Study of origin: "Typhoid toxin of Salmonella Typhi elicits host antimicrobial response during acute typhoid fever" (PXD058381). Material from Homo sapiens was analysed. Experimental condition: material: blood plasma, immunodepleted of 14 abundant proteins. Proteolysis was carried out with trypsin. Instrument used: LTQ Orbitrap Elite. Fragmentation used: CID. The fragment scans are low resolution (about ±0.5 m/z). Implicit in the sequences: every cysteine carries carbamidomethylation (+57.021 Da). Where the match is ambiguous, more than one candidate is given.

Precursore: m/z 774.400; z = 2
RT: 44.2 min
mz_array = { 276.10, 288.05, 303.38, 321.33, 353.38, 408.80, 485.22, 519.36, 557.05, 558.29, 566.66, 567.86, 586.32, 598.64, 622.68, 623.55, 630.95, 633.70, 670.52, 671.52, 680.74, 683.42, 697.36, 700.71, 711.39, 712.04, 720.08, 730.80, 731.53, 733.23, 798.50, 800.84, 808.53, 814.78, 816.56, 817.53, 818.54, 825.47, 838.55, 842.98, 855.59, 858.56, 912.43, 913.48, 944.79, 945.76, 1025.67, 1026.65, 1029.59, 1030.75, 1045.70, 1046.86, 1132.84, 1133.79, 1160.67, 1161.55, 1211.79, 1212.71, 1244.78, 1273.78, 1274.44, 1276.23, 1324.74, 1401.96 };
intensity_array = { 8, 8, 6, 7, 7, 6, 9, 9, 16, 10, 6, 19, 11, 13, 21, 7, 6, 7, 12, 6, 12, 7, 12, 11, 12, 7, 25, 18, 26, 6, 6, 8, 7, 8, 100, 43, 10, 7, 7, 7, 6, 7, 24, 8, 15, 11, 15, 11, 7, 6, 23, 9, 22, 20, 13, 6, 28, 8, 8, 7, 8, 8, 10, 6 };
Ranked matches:
1. (+27.99)-CVQSTKPSLMIQK	fairly high, 85%
2. none of these	very low, 15%
Formula: C65H114N18O21S2
Calculated mass: 1546.7847 Da
Explained intensity: 41%
Bonds covered: 9 of 12
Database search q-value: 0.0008
Organism: Homo sapiens
Stretches of unproven order: P7-L9, Q12-K13
Fragment ions: 408.80 is y(7)²⁺, 485.22 is b(4)-H2O, 519.36 is y(4), 586.32 is b(5)-H2O, 630.95 is y(11)²⁺, 680.74 is y(12)²⁺, 798.50 is y(7)-H2O, 816.56 is y(7), 817.53 is y(7) M+1, 944.79 is y(8), 945.76 is y(8) M+1, 1029.59 is b(9), 1045.70 is y(9), 1046.86 is y(9) M+1, 1132.84 is y(10), 1133.79 is y(10) M+1, 1160.67 is b(10), 1161.55 is b(10) M+1, 1273.78 is b(11)